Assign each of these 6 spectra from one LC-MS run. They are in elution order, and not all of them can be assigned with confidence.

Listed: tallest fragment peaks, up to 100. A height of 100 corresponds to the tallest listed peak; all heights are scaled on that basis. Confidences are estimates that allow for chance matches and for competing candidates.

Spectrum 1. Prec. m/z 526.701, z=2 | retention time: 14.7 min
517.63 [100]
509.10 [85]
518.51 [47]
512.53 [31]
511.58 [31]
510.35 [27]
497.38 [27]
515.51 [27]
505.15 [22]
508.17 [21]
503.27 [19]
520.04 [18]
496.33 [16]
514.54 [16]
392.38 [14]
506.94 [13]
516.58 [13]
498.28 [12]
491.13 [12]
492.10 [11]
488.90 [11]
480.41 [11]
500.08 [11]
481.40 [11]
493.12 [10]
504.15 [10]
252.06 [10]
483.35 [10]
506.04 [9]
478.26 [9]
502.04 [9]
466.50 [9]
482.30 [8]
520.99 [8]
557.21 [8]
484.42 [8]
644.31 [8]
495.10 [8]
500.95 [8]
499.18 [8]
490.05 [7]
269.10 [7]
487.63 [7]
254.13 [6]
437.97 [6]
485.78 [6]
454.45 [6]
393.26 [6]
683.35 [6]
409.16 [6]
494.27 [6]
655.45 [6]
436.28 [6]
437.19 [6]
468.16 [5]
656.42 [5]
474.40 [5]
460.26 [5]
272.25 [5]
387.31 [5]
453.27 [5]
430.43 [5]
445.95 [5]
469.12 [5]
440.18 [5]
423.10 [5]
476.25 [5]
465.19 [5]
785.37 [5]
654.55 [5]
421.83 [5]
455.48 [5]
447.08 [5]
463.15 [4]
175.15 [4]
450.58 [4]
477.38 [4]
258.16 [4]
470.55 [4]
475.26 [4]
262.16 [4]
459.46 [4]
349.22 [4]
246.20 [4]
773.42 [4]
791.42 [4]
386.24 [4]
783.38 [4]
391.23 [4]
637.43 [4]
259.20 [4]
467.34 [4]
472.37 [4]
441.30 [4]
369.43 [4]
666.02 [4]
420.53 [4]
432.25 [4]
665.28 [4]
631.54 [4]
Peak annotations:
  517.63 prec-18^2+
  496.33 b5
  483.35 y9^2+
  478.26 b5-18
  557.21 y5
  644.31 y6
  409.16 b4
  349.22 y3
  391.23 b4-18
Top candidate: SSSFSC[Trioxidation]GSSR
Confidence in the match: 50%
Other contenders: anything else (50%)

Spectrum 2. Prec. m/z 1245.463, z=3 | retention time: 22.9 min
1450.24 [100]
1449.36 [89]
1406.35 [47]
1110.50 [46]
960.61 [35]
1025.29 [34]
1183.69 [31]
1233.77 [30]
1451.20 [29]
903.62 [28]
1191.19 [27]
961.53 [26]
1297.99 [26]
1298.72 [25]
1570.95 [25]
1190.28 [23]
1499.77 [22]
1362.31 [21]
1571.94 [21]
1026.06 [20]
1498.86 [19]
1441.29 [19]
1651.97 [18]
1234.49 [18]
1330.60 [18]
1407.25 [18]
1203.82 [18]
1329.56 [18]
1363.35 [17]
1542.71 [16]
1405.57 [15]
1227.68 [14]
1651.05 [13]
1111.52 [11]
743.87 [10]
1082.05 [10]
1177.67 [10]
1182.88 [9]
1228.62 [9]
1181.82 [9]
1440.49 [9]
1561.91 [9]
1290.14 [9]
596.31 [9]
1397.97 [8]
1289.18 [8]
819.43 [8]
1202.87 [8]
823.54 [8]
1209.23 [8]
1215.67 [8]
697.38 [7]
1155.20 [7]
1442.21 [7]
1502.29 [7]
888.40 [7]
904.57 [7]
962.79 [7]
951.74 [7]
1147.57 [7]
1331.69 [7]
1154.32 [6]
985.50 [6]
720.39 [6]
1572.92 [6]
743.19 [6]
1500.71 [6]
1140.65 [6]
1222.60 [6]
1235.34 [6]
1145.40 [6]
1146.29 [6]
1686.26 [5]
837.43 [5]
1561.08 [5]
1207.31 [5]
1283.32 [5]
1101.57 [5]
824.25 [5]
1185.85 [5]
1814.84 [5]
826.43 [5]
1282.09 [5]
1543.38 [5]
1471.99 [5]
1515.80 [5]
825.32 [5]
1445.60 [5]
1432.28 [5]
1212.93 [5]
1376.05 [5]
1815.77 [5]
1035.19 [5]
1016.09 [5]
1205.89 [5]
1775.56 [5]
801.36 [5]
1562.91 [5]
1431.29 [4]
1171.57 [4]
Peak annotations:
  1449.36 y23^2+
  1406.35 y22^2+
  1110.50 y17^2+
  1025.29 y15^2+
  1183.69 y29^3+
  1233.77 y19^2+
  903.62 y13^2+
  1297.99 y20^2+
  1570.95 y26^2+
  1190.28 y18^2+
  1362.31 y21^2+
  1498.86 y24^2+
  1330.60 y10 isotope
  1203.82 b21^2+
  1329.56 y10
  1542.71 y25^2+
  1651.05 y27^2+
  1082.05 y16^2+
  1440.49 y23-18^2+
  596.31 y4
  1289.18 y20-18^2+
  697.38 y5
  985.50 y7
  1145.40 y8
  837.43 b8
  1814.84 b17
  1815.77 b17 isotope
Top candidate: VSSC[Carbamidomethyl]C[Carbamidomethyl]GSVSSEQSC[Carbamidomethyl]GLEN[Deamidated]C[Carbamidomethyl]C[Carbamidomethyl]RPSC[Carbamidomethyl]C[Carbamidomethyl]QTTC[Carbamidomethyl]C[Carbamidomethyl]R
Confidence in the match: 85%
Other contenders: anything else (15%)
Intensity explained: 42%
Bonds covered: 21 of 30
Protein: Keratin-associated protein 4-5 (KRTAP4-5, Q9BYR2)

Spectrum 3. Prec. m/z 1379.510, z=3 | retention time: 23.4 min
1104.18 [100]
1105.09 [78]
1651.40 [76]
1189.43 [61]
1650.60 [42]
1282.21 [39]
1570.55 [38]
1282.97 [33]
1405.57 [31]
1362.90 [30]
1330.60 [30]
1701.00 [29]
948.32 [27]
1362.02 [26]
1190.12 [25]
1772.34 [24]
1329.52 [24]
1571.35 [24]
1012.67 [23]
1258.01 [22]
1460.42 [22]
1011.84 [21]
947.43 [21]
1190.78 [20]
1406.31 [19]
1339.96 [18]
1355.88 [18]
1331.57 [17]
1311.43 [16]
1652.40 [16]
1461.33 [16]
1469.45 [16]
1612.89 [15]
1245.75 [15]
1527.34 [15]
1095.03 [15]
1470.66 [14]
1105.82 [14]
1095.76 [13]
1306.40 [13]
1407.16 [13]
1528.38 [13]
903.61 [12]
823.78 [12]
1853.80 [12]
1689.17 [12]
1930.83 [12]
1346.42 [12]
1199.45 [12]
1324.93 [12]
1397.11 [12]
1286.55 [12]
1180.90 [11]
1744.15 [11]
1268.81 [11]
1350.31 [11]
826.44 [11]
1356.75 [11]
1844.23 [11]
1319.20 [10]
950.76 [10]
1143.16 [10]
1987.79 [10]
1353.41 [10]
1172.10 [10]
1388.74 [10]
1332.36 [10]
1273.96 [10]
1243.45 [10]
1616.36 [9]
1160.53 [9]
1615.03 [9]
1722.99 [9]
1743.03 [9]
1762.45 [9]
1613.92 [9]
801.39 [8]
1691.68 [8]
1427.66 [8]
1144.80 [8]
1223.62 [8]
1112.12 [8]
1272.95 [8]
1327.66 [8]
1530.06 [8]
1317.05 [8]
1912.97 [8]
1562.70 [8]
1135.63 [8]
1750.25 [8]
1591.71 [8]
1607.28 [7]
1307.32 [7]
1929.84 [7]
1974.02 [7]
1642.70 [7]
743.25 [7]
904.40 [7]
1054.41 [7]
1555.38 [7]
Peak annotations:
  1104.18 y17^2+
  1189.43 y19^2+
  1650.60 y27^2+
  1282.21 y21^2+
  1570.55 y26^2+
  1405.57 y23^2+
  1330.60 y10
  1362.02 y22^2+
  1772.34 y30^2+
  947.43 y14^2+
  1331.57 y10 isotope
  1469.45 y24^2+ or y11-17
  1527.34 y25^2+
  1199.45 b11
  826.44 y6
  1272.95 y21-18^2+
  1327.66 b12
  1317.05 b24-18^2+
  1929.84 b18
Top candidate: VSSC[Carbamidomethyl]C[Carbamidomethyl]GSVC[Carbamidomethyl]SDQSC[Carbamidomethyl]GQGLGQESC[Carbamidomethyl]C[Carbamidomethyl]RPSC[Carbamidomethyl]C[Carbamidomethyl]Q[Deamidated]TTC[Carbamidomethyl]C[Carbamidomethyl]R
Confidence in the match: 90%
Other contenders: none
Intensity explained: 31%
Bonds covered: 13 of 34
Protein: Keratin-associated protein 4-3 (KRTAP4-3, Q9BYR4)

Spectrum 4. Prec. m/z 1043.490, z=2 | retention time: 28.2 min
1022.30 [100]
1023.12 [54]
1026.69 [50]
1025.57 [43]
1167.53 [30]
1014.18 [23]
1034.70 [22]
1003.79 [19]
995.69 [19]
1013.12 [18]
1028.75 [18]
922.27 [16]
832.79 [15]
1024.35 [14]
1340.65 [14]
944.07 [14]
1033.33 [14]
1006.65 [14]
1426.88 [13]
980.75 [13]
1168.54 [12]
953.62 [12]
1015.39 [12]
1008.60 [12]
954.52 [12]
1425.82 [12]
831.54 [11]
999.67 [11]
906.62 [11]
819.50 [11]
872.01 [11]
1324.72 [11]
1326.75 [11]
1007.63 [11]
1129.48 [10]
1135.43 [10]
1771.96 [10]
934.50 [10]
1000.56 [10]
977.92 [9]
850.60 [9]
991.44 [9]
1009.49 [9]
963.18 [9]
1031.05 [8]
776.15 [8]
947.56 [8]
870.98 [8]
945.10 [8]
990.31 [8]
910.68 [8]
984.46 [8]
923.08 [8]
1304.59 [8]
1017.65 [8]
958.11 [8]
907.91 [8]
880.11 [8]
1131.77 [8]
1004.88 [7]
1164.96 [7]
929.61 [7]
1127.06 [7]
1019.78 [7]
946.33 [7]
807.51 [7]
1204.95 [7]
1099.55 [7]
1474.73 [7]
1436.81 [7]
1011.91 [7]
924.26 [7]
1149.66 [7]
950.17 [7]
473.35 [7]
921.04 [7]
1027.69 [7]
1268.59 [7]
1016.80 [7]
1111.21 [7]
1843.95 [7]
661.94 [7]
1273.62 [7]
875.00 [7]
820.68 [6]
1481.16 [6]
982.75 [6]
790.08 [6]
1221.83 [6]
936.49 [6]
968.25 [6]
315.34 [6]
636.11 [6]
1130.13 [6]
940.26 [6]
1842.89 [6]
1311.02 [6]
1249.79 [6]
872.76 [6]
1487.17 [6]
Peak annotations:
  1034.70 prec-18^2+
  1033.33 b10
  1425.82 y13
  906.62 y9
  819.50 y8
  1324.72 y12
  1771.96 b17
  1843.95 b18 isotope
  820.68 y8 isotope
  315.34 y3
  1842.89 b18
Top candidate: ISSGC[Carbamidomethyl]GVTRN[Deamidated]FSSC[Carbamidomethyl]SAVAPK
Confidence in the match: 35%
Other contenders: ISSGC[Carbamidomethyl]GVTR[Deamidated]NFSSC[Carbamidomethyl]SAVAPK (5%); anything else (60%)
Localization is not certain.

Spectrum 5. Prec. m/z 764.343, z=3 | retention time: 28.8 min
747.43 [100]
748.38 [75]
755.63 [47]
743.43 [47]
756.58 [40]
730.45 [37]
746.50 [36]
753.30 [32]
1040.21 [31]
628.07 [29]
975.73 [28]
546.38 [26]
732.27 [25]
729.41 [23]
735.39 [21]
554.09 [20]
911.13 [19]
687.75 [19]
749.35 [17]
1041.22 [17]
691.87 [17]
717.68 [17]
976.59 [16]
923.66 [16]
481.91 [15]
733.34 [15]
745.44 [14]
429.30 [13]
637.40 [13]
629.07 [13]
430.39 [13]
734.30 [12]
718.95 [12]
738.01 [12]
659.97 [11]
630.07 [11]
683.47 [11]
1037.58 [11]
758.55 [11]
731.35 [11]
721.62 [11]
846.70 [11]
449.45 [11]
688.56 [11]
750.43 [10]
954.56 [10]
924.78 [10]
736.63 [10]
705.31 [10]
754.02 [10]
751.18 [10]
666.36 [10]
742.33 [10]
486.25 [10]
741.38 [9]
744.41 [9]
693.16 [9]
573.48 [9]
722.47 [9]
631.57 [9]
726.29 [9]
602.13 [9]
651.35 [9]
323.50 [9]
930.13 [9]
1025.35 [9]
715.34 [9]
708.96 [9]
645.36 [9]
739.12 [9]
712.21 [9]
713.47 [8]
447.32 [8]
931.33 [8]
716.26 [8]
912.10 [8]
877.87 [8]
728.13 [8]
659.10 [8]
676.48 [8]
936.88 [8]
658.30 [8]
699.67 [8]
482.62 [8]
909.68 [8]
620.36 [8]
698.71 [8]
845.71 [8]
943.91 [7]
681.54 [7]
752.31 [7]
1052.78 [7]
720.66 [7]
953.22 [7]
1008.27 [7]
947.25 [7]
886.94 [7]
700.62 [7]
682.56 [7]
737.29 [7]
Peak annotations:
  1040.21 y16^2+
  628.07 y10^2+
  975.73 y15^2+
  546.38 y9^2+
  911.13 y14^2+
  691.87 y11^2+ or b11-18^2+
  1037.58 b8
  645.36 y5
  845.71 y13^2+
Top candidate: VLEEMRC[Trioxidation]QYEAM[Oxidation]VEANRR
Confidence in the match: 70%
Other contenders: anything else (30%)

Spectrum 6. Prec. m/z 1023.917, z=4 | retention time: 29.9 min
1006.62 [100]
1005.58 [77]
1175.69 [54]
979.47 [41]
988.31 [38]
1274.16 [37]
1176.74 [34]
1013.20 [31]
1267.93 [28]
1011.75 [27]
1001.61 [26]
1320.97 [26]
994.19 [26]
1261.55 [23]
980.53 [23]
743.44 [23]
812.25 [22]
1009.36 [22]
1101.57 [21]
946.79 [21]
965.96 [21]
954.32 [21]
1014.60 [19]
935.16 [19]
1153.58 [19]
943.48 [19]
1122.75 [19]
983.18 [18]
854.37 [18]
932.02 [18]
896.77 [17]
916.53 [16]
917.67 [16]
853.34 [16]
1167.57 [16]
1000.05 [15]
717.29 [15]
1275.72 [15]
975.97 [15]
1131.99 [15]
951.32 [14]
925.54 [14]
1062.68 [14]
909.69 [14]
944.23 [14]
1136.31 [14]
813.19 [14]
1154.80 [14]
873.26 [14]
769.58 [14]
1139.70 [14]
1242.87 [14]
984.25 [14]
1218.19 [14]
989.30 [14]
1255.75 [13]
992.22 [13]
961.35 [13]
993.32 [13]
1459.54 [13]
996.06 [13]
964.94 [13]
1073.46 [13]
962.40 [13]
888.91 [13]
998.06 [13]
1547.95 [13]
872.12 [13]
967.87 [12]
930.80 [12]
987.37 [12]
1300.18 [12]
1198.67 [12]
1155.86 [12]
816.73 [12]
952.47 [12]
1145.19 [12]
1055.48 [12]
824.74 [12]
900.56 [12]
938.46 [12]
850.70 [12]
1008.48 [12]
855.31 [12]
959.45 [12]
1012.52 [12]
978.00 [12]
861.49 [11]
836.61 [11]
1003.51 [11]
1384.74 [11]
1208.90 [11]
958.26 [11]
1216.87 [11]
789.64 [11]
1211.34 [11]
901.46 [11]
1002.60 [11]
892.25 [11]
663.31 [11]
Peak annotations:
  1175.69 b10
  988.31 b17^2+
  1176.74 b10 isotope
  853.34 y7
  1062.68 b9
  1145.19 y22^2+
  1008.48 y19^2+
Top candidate: SLLESEDC[Carbamidomethyl]KLPC[Carbamidomethyl]NPC[Carbamidomethyl]ATTNASGNSC[Carbamidomethyl]GPC[Carbamidomethyl]GTSQKGC[Carbamidomethyl]C[Carbamidomethyl]N at M+1
Confidence in the match: 55%
Other contenders: SLLESEDC[Carbamidomethyl]KLPC[Carbamidomethyl]N[Deamidated]PC[Carbamidomethyl]ATTNASGNSC[Carbamidomethyl]GPC[Carbamidomethyl]GTSQKGC[Carbamidomethyl]C[Carbamidomethyl]N (20%); SLLESEDC[Carbamidomethyl]KLPC[Carbamidomethyl]NPC[Carbamidomethyl]ATTN[Deamidated]ASGNSC[Carbamidomethyl]GPC[Carbamidomethyl]GTSQKGC[Carbamidomethyl]C[Carbamidomethyl]N (5%); anything else (20%)

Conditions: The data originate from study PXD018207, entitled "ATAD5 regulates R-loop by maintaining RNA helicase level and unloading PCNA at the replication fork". Sample: Homo sapiens. Recorded for this sample: strain: HEK293T; material: nuclear extract; extract: Strep-Tactin pull-down. enzyme=trypsin. Mass spectrometer Orbitrap Fusion Lumos, fragmentation CID. The fragment scans are low resolution (about ±0.5 m/z).